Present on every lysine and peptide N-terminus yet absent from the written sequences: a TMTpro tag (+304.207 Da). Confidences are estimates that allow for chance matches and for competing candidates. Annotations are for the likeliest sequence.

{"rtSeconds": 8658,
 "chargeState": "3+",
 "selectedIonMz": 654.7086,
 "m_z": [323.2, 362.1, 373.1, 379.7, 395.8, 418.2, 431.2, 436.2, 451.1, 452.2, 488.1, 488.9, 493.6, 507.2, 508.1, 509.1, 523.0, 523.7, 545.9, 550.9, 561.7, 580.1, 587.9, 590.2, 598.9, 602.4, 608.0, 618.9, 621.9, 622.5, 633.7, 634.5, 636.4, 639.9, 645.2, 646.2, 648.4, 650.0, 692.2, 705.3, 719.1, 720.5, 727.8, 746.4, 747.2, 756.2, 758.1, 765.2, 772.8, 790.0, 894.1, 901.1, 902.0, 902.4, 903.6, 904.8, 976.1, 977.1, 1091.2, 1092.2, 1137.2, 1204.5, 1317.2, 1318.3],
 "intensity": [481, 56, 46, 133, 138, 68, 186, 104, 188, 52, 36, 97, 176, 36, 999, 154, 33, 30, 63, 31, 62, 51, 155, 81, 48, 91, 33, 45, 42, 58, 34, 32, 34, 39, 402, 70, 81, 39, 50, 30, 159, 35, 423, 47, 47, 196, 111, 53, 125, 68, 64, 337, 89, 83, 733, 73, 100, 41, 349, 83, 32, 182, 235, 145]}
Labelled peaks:
  451.1 y1 +K
  508.1 y2 +G
  645.2 y3 +H
  323.2 y3++
  758.1 y4 +L
  379.7 y4++
  436.2 y5++ +I
  493.6 y6++ +D
  772.8 y12++
  418.2 b1 +L
  590.2 b3 +AT
  719.1 b4 +E
  790.0 b5 +A
  431.2 b6++ +A
  976.1 b7 +D
  1091.2 b8 +D
  545.9 b8++
  1204.5 b9 +I
  602.4 b9++
  1317.2 b10 +L
  727.8 b11++ +H
  756.2 b12++ +G
  488.9 b2 or b7++
  648.4 prec-H2O+++
  452.2 y1 isotope
  509.1 y2 isotope
  646.2 y3 isotope
  977.1 b7 isotope
  1092.2 b8 isotope
  1318.3 b10 isotope
Rank 1: LATEAADDILHGK
Posterior probability: 0.99
Alternative assignments: none found
Mods: only the fixed ones
Intensity explained: 67%
Bond coverage: 11 of 12
Measured neutral mass: 1961.104 Da
Order taken from the database: A2-T3

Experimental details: This one is from Bacillus phage SPO1. Sample details: material: phage-infected cell lysate; extract: soluble protein after heat treatment (PISA); multiplexed conditions: buffer control, 3′3′-cGAMP 200 µM, 3′3′-cGG 200 µM; heat gradient 48–58 °C. Peptides were generated by digestion with trypsin. Peptides were fragmented with CID and the spectra were recorded on Orbitrap Eclipse. Fragment m/z values are accurate only to about 0.5.